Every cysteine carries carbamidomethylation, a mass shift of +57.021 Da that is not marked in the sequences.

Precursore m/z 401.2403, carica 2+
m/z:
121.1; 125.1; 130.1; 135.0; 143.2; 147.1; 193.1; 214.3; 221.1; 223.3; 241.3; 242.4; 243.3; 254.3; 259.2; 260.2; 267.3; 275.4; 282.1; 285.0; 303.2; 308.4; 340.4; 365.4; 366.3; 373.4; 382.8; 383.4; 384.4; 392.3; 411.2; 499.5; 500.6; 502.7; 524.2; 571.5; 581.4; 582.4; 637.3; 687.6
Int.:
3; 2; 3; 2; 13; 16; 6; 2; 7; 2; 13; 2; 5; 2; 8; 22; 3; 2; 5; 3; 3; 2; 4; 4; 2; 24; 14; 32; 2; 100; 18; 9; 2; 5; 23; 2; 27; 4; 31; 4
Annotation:
130.1 y1-17
147.1 y1
260.2 y2
282.1 b3-18
308.4 y5(2+)
373.4 y3
392.3 precursor-18(2+)
411.2 b4-18
524.2 b5-18
637.3 b6-18
Potential peptides: {"EGLELLK": "fair", "EEGILIK": "speculative"}
Observed mass: 800.466 Da

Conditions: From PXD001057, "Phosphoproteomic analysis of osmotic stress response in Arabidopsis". The sample analysed here came from Arabidopsis thaliana. Spectra from LTQ Orbitrap. Fragment tolerance: 0.5 m/z.